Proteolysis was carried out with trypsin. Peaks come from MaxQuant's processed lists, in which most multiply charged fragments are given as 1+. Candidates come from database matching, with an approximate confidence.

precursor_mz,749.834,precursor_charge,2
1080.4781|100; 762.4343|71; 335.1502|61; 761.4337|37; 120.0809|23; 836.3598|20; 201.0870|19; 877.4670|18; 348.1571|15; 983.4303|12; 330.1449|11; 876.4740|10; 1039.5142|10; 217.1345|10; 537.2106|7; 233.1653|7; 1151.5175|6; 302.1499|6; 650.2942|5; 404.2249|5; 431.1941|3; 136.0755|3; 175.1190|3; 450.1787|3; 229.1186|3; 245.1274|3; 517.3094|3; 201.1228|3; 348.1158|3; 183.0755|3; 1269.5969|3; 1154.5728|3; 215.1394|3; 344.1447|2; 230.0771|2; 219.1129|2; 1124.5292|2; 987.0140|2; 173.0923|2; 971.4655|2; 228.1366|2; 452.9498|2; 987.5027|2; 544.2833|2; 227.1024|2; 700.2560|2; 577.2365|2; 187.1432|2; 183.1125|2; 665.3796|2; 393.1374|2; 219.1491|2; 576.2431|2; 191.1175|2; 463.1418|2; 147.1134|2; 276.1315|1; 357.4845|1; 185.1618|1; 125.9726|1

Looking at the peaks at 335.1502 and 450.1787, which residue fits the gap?
It works out to 115.0285, which fits asparagine (N) with deamidation (residue mass 115.0269).

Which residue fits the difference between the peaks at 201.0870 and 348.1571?
Spacing 147.0701 -> phenylalanine (F), residue mass 147.0684.

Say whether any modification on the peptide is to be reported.
The answer is yes: deamidation on N11 and carbamidomethylation on C12.

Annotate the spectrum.
175.1190 = y1 +R, 335.1502 = y2 +C(cam), 450.1787 = y3 +N(deam), 537.2106 = y4 +S, 650.2942 = y5 +I, 836.3598 = y7 +GE, 983.4303 = y8 +F, 1080.4781 = y9 +P, 1151.5175 = y10 +A, 201.0870 = b2 +EA, 348.1571 = b3 +F, 183.0755 = b2-H2O, 330.1449 = b3-H2O, 173.0923 = a2, 183.1125 = IS-H2O internal, 191.1175 = AF-CO internal, 201.1228 = IS internal, 217.1345 = PF-CO internal, 219.1129 = AF internal, 245.1274 = PF internal, 302.1499 = PFG internal, 431.1941 = PFGE internal, 120.0809 = Imm-F

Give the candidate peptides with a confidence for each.
EAFAPFGEISN(deam)C(cam)R
Conf.: 99%

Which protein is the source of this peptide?
Nucleolysin TIAR (LOC113492485, A0A7E5VBU0, Trichoplusia ni), residues 114 to 126.

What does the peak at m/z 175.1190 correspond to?
The annotation at m/z 175.1190 is y1, which stands for the last residue (R), charge 1+.

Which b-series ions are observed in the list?
b2 and b3.